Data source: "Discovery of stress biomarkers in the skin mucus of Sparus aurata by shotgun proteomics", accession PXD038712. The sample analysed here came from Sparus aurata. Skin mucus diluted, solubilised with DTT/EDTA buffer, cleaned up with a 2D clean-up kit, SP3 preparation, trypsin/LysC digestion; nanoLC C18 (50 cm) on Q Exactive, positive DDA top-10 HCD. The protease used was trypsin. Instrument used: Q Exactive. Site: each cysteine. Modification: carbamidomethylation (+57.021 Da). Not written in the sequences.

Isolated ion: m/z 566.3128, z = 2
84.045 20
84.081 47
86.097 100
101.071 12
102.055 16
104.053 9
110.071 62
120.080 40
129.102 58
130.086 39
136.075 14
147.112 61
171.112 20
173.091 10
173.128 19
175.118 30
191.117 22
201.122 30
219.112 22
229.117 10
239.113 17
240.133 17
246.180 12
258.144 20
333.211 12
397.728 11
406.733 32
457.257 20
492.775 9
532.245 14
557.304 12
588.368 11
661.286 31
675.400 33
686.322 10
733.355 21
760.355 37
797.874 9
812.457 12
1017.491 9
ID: FATHSAALSVK, probability 0.99
Theoretical neutral mass: 1130.6084 Da
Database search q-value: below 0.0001
Source protein: Splicing factor proline/glutamine-rich (sfpq, A0A671YVS8)
Explained peaks: 84.081 imm(K-NH3), 86.097 imm(L/I), 110.071 imm(H), 120.080 imm(F), 129.102 y1-H2O, 130.086 y1-NH3, 147.112 y1, 173.091 internal AT, 173.128 internal LS-CO, 191.117 a2, 201.122 internal LS, 219.112 b2, 239.113 internal TH, 246.180 y2, 333.211 y3, 397.728 y8-H2O++, 406.733 y8++, 457.257 y9++, 492.775 y10++, 557.304 precursor-H2O++, 588.368 y6, 675.400 y7, 686.322 b7, 812.457 y8